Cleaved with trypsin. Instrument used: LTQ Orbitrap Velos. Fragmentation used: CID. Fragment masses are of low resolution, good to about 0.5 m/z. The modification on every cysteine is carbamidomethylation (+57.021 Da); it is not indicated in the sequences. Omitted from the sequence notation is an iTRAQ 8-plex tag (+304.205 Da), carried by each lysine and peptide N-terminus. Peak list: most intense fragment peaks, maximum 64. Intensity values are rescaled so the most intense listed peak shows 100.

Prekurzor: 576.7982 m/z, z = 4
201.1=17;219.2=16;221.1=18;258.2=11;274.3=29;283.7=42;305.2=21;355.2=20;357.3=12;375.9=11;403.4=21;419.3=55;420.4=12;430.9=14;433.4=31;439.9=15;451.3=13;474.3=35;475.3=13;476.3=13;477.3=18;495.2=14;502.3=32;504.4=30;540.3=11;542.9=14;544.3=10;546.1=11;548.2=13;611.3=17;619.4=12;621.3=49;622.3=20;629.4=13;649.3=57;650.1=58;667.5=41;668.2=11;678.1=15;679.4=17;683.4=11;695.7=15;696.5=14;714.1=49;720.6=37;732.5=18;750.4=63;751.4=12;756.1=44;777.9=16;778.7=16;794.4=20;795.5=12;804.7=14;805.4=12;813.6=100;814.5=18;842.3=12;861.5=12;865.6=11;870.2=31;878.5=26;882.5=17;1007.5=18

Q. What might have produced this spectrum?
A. NM[+15.9949]LDAKEQEM[+15.9949]AEVR
How sure: 0.99
Next best: -

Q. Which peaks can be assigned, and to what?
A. 274.3 is y2 | 375.9 is y6^2+ | 403.4 is y3 | 419.3 is b1 | 420.4 is b1 iso1 | 439.9 is y7^2+ | 474.3 is y4 | 475.3 is y4 iso1 | 504.4 is y8^2+ or y10^3+ | 621.3 is y5 | 622.3 is y5 iso1 | 649.3 is b6^2+ | 679.4 is b3 | 714.1 is b7^2+ | 720.6 is y9^2+ | 750.4 is y6 | 751.4 is y6 iso1 | 756.1 is y10^2+ | 794.4 is b4 | 795.5 is b4 iso1 | 813.6 is y11^2+ | 865.6 is b5 | 870.2 is y12^2+ | 878.5 is y7 | 1007.5 is y8

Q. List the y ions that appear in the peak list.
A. y2, y3, y4, y5, y6, y7, y8, y9, y10, y11 and y12.

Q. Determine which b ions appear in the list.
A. b1, b3, b4, b5, b6 and b7.

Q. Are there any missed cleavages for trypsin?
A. 1 (after K6).